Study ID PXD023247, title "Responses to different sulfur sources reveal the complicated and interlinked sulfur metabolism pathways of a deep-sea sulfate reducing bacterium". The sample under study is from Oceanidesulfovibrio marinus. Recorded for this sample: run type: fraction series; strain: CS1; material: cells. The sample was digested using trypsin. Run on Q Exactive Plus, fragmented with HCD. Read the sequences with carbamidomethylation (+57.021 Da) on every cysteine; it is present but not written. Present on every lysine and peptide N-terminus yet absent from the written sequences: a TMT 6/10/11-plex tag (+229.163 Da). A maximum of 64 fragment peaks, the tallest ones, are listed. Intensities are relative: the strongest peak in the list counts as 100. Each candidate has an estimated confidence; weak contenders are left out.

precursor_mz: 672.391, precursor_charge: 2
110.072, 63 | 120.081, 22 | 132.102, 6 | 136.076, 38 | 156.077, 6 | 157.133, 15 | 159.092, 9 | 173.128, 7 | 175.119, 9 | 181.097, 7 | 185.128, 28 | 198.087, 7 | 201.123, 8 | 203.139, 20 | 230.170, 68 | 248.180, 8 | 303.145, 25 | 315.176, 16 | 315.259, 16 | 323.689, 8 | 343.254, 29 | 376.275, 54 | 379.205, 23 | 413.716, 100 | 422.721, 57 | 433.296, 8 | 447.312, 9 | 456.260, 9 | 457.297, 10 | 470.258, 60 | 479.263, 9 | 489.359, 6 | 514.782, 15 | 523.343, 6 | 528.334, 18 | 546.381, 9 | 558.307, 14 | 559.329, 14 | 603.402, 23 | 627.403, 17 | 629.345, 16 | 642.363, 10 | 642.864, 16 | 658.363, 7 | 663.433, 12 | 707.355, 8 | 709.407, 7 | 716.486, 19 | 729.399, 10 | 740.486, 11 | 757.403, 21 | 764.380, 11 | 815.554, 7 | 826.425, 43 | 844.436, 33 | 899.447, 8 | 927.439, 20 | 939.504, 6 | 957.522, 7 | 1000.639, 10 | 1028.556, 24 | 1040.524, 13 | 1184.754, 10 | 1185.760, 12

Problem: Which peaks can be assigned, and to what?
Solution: 132.102: y1; 203.139: y2; 558.307: b3; 629.345: b4; 757.403: b5; 844.436: b6; 957.522: b7; 1028.556: b8; 185.128: y2-H2O; 826.425: b6-H2O; 939.504: b7-H2O; 230.170: intact tag

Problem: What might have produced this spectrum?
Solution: AEQAQSIALAL 0.99